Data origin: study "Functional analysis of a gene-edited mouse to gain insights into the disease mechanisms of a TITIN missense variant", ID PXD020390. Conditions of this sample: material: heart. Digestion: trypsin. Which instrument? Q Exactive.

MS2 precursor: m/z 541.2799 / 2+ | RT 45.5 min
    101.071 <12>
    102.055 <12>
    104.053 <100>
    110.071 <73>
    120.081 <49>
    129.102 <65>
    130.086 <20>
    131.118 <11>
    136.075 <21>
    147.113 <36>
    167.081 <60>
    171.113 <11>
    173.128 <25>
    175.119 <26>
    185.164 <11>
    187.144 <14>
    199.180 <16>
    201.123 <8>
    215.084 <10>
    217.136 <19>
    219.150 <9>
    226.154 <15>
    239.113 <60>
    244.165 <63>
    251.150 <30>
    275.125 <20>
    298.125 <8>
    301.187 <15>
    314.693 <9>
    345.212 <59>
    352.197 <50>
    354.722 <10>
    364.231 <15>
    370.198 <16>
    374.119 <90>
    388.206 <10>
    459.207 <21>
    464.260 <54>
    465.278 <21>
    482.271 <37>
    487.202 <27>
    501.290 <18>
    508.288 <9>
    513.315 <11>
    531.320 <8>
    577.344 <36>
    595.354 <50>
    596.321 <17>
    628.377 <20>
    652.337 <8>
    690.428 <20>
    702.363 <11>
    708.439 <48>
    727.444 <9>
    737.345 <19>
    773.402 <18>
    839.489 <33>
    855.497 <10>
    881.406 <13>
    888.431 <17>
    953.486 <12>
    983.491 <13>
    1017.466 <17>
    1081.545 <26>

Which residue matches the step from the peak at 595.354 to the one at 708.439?
Peak-to-peak difference 113.085; matches leucine or isoleucine (L/I), residue mass 113.084.

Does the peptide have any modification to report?
Yep: cyclisation to pyroglutamate on the N-terminus.

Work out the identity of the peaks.
147.113 y1, 244.165 y2, 345.212 y3, 482.271 y4, 595.354 y5, 708.439 y6, 354.722 y6 2+, 374.119 b3, 487.202 b4, 737.345 b6, 129.102 y1-H2O, 130.086 y1-NH3, 226.154 y2-H2O, 464.260 y4-H2O, 577.344 y5-H2O, 690.428 y6-H2O, 953.486 y8-NH3, 215.084 a2, 459.207 a4, 1081.545 precursor, 239.113 int HT, 251.150 int IH, 352.197 int IHT, 364.231 int LIH, 465.278 int LIHT, 101.071 Q immonium, 104.053 M immonium, 110.071 H immonium

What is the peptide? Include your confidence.
[Gln->pyro-Glu]-QMMLIHTPK
Confidence: 99%
Close rivals: none found
Likely interfering peptide: HHLIINEATLEDAGHYAVR [z=4] - 175.119 y1, 275.125 b2, 388.206 b3, 501.290 b4, 508.288 y4, 702.363 y6, 773.402 y7, 888.431 y8, 1017.466 y9